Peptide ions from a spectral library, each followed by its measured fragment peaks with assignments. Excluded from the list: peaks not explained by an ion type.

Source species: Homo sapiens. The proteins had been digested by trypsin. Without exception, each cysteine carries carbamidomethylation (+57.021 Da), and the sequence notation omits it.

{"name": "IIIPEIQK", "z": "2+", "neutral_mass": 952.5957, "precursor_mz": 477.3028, "mass_to_charge": [614.348,727.436,840.522,388.255,709.417,227.172,517.294,596.342,340.188,468.245,257.158,275.171,453.273,499.285,227.101,199.109,209.164,258.149], "h": [1000,505,234,138,130,64,62,62,61,55,49,38,37,32,26,25,19,19], "ann": ["y5","y6","y7","y3","y6-H2O","b2","y4","y5-H2O","int. IPE","int. PEIQ","y2-H2O","y2","int. IIPE","y4-H2O","int. PE","int. PE-CO","b2-H2O","y2-NH3"]}
Match probability: 0.99